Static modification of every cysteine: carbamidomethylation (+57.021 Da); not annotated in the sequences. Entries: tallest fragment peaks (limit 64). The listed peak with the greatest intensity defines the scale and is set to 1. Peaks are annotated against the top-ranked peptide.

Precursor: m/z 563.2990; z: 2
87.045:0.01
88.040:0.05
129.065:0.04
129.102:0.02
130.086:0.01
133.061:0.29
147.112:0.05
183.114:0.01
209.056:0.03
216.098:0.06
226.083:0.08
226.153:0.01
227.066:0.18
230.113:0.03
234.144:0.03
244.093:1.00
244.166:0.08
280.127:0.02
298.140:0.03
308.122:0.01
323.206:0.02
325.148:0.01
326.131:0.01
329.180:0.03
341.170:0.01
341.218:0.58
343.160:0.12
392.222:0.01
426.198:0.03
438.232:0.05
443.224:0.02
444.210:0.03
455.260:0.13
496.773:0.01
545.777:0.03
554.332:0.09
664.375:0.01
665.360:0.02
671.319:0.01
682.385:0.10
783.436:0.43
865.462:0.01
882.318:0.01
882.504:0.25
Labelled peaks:
m/z 147.112: y1
m/z 244.166: y2
m/z 341.218: y3
m/z 455.260: y4
m/z 554.332: y5
m/z 682.385: y6
m/z 783.436: y7
m/z 392.222: y7^2+
m/z 882.504: y8
m/z 244.093: b2
m/z 343.160: b3
m/z 444.210: b4
m/z 129.102: y1-18
m/z 130.086: y1-17
m/z 226.153: y2-18
m/z 323.206: y3-18
m/z 438.232: y4-17
m/z 665.360: y6-17
m/z 496.773: y9-18^2+
m/z 226.083: b2-18
m/z 227.066: b2-17
m/z 325.148: b3-18
m/z 326.131: b3-17
m/z 426.198: b4-18
m/z 88.040: a1
m/z 216.098: a2
m/z 230.113: int. TQ
m/z 329.180: int. QVT
m/z 443.224: int. TQVN
Top candidate: DQVTQVNPPK
Reliability: near certain
Mods: none
Theoretical neutral mass: 1124.5826 Da
Precursor error: +0.8 ppm
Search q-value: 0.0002
Protein's organism: Psylliodes chrysocephalus
Precursor neutral mass: 1124.583 Da

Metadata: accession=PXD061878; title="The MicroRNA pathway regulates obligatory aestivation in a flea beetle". The origin of the sample is Psylliodes chrysocephalus. Sample conditions: material: whole body, adult females (pool of 4). The digesting enzyme was trypsin. Instrument: Q Exactive (fragmentation by HCD).